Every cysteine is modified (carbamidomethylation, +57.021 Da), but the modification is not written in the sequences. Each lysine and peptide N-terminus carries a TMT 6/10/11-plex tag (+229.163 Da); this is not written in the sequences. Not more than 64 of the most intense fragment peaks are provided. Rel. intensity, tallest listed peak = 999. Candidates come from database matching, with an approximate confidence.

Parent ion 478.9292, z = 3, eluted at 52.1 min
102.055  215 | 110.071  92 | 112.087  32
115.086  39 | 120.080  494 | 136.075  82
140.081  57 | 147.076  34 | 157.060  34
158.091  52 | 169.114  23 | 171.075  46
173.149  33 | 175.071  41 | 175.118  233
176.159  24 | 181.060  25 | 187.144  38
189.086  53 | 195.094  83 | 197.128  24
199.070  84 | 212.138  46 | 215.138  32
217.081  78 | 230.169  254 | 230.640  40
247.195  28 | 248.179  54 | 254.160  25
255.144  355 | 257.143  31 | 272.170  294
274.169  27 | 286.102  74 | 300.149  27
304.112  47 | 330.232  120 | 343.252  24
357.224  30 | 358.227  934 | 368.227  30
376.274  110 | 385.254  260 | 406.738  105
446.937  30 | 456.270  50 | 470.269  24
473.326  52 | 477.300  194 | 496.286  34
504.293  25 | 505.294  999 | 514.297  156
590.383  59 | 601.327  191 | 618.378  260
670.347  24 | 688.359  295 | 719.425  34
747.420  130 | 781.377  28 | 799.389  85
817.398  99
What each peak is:
ion	m/z
y1 +R	175.118
y2 +P	272.170
y3 +L	385.254
y4 +E	514.297
y5 +S	601.327
y6 +S	688.359
y7 +E	817.398
b1 +Q	358.227
b2 +F	505.294
b3 +L	618.378
b4 +E	747.420
y1-NH3	158.091
y2-H2O	254.160
y2-NH3	255.144
y3-NH3	368.227
y4-H2O	496.286
y6-H2O	670.347
y7-H2O	799.389
a1	330.232
a2	477.300
a3	590.383
a4	719.425
internal SS-CO	147.076
internal SS-H2O	157.060
internal SS	175.071
internal ES-CO	189.086
internal ES-H2O	199.070
internal ES	217.081
internal ESS-H2O	286.102
internal ESS	304.112
immonium E	102.055
immonium R-NH3	112.087
immonium F	120.080
cleaved tag	230.169
Plausible peptides:
1. QFLESSELPR (confidence 99%)
Modifications: only the fixed ones
Chemical formula: C61[13C]4H104N15[15N]O20
Monoisotopic mass: 1433.7717 Da
Precursor mass error: -4.2 ppm
Intensity explained: 83%
Bond coverage: 9 of 9
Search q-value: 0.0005
Protein's organism: Mus musculus
Observed mass: 1433.766 Da

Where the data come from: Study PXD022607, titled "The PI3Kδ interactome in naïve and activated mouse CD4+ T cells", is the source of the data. The sample material stems from Mus musculus. The sample: material: CD4+ T cell blasts; extract: streptavidin affinity purification; mixed: p110δ-AviTag vs control pull-down, unstimulated vs TCR-stimulated. Proteolysis was carried out with trypsin. Setup: Q Exactive Plus, HCD.